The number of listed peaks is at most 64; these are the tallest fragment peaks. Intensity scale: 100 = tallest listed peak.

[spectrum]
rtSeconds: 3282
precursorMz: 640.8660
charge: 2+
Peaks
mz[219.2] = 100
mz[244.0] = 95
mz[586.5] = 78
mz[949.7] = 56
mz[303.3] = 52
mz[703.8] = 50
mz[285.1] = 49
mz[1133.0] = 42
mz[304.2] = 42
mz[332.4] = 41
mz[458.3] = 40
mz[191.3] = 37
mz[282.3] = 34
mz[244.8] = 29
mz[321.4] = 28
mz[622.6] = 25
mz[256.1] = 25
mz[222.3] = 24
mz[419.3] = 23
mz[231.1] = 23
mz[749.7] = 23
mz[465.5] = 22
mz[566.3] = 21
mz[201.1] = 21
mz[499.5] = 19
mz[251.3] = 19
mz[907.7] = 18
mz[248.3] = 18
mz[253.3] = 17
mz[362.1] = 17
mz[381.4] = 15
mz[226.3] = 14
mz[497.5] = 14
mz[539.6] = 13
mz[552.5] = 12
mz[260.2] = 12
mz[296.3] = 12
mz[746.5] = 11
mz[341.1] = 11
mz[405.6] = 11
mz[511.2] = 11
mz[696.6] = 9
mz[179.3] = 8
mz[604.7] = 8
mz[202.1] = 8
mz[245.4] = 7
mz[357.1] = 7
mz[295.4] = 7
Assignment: FALSLYTQLPK
Reliability: 0.98
Lower-ranked matches: none
Molecular formula: C62H97N13O16
Theoretical neutral mass: 1279.7176 Da
Precursor mass error: -0.1 ppm
Intensity explained: 40%
Cleavages seen: 7 of 10
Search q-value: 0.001
From protein: Serine (or cysteine) peptidase inhibitor, clade A (alpha-1 antiproteinase, antitrypsin), member 16 (Serpina16, D3Z660)
Residues: 50-60
Measured neutral mass: 1279.717 Da
Explained peaks: 191.3 [a(2)], 201.1 [b(2)-H2O], 219.2 [b(2)], 226.3 [y(2)-H2O], 244.0 [y(2)], 332.4 [b(3)], 357.1 [y(3)], 419.3 [b(4)], 586.5 [y(5)], 749.7 [y(6)], 907.7 [b(8)-NH3], 949.7 [y(8)]

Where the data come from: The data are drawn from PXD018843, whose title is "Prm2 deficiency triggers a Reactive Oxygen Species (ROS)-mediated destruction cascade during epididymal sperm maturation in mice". The sample was taken from Mus musculus. Proteins were digested with trypsin. MS2 spectra: CID, acquired on LTQ Orbitrap Elite. The fragment scans are low resolution (about ±0.5 m/z).